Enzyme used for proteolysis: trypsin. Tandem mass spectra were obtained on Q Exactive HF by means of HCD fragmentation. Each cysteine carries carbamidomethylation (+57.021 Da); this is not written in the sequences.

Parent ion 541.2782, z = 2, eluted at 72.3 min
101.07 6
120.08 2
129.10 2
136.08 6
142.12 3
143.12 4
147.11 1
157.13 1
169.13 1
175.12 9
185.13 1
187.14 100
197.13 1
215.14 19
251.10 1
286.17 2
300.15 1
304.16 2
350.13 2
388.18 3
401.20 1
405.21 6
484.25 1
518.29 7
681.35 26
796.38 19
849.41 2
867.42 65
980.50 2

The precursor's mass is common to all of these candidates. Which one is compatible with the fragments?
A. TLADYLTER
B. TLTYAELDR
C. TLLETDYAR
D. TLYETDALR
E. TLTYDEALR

Option A. Looking at matched b and y ions, we get 11 for A, 4 for B, 4 for C, 4 for D and 4 for E.

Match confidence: confident
Annotated peaks: 175.12: y1 | 304.16: y2 | 405.21: y3 | 518.29: y4 | 681.35: y5 | 796.38: y6 | 867.42: y7 | 980.50: y8 | 215.14: b2 | 286.17: b3 | 401.20: b4 | 388.18: y3-17 | 849.41: y7-18 | 197.13: b2-18 | 187.14: a2 | 157.13: internal LA-28 | 185.13: internal LA | 300.15: internal LAD | 350.13: internal ADY | 136.08: imm. Y